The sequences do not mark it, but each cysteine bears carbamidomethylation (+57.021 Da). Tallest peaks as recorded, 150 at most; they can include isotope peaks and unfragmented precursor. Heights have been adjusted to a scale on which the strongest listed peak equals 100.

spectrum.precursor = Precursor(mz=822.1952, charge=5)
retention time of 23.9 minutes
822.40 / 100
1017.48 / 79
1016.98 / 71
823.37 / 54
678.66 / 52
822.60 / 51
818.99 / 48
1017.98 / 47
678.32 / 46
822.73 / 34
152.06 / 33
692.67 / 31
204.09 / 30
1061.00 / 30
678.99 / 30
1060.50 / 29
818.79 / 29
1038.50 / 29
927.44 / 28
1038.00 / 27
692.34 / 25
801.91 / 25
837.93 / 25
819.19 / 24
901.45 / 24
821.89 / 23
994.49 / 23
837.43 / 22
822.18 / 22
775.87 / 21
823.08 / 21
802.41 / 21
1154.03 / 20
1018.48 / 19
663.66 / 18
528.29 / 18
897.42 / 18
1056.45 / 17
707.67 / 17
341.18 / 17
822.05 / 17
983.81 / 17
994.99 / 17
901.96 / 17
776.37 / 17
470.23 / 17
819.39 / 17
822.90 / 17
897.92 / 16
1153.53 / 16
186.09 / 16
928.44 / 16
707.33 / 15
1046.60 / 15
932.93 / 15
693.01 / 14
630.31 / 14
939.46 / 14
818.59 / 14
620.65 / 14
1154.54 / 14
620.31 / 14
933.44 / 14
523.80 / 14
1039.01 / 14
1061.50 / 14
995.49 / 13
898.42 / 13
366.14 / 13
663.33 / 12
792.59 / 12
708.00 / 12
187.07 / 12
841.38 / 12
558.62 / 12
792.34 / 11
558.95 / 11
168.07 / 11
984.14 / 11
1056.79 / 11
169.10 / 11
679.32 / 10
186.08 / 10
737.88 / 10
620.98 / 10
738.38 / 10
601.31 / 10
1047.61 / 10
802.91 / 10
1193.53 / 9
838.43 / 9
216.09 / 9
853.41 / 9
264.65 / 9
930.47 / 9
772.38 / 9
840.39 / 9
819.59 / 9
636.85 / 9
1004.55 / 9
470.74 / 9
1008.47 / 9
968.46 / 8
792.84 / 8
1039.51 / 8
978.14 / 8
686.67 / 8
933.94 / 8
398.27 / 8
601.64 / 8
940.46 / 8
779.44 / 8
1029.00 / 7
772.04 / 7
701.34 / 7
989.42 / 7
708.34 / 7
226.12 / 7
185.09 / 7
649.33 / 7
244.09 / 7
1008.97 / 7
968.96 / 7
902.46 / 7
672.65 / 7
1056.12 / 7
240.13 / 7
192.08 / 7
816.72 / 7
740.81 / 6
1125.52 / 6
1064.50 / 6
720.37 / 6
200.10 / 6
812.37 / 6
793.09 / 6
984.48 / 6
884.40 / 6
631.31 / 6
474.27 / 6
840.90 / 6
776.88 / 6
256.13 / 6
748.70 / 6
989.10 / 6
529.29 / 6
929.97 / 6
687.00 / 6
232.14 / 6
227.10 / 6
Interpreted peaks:
630.31: y5
701.34: y6
927.44: y8
1064.50: y9
775.87: y14^2+
840.39: y15^2+
897.42: y16^2+
932.93: y17^2+
968.46: y18^2+
1016.98: y19^2+
678.32: y19^3+
1060.50: y20^2+
707.33: y20^3+
1153.53: y22^2+
398.27: b4
474.27: b9^2+
1046.60: b10
523.80: b10^2+
636.85: b12^2+
737.88: b14^2+
801.91: b15^2+
837.43: b16^2+
558.62: b16^3+
901.45: b17^2+
601.31: b17^3+
929.97: b18^2+
620.31: b18^3+
994.49: b19^2+
663.33: b19^3+
1038.00: b20^2+
692.34: b20^3+
1008.47: y19-NH3^2+
1029.00: b20-H2O^2+
818.59: precursor-H2O^5+
818.79: precursor-NH3^5+
169.10: internal-AP
185.09: internal-SP
186.09: internal-QG
187.07: internal-GE
200.10: internal-QA
226.12: internal-PQ
227.10: internal-PE
240.13: internal-PAA
244.09: internal-N(deam)Q
256.13: internal-SPA
649.33: internal-PVESHV
558.95: b16^3+ 13C
601.64: b17^3+ 13C
620.65: b18^3+ 13C
620.98: b18^3+ 13C2
631.31: y5 13C
663.66: b19^3+ 13C
678.66: y19^3+ 13C
678.99: y19^3+ 13C2
679.32: y19^3+ 13C3
692.67: b20^3+ 13C
693.01: b20^3+ 13C2
707.67: y20^3+ 13C
708.00: y20^3+ 13C2
708.34: y20^3+ 13C3
738.38: b14^2+ 13C
776.37: y14^2+ 13C
776.88: y14^2+ 13C2
802.41: b15^2+ 13C
802.91: b15^2+ 13C2
818.99: precursor-NH3^5+ 13C
819.19: precursor-NH3^5+ 13C2
819.39: precursor-NH3^5+ 13C3
837.93: b16^2+ 13C
838.43: b16^2+ 13C2
840.90: y15^2+ 13C
897.92: y16^2+ 13C
898.42: y16^2+ 13C2
901.96: b17^2+ 13C
902.46: b17^2+ 13C2
928.44: y8 13C
930.47: b18^2+ 13C
933.44: y17^2+ 13C
933.94: y17^2+ 13C2
968.96: y18^2+ 13C
994.99: b19^2+ 13C
995.49: b19^2+ 13C2
1008.97: y19-NH3^2+ 13C
1017.48: y19^2+ 13C
1017.98: y19^2+ 13C2
1018.48: y19^2+ 13C3
1038.50: b20^2+ 13C
1039.01: b20^2+ 13C2
1039.51: b20^2+ 13C3
1047.61: b10 13C
1061.00: y20^2+ 13C
1061.50: y20^2+ 13C2
1154.03: y22^2+ 13C
1154.54: y22^2+ 13C2
Candidates, best first:
- KVVAPVESHVPESN(deam)QAQGESPAANEGTTVQHPEAPQEEK (90%)
Calculated monoisotopic mass: 4105.9465 Da
Precursor error: -1.7 ppm
Share of listed intensity explained: 66%
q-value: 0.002
Precursor neutral mass: 4105.940 Da
Order taken from the database: K1-A4, P5-H9, P11-E12, S13-N14, G26-Q30, P32-E33, P35-K39

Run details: The proteins underwent trypsin digestion. Fragmented by HCD.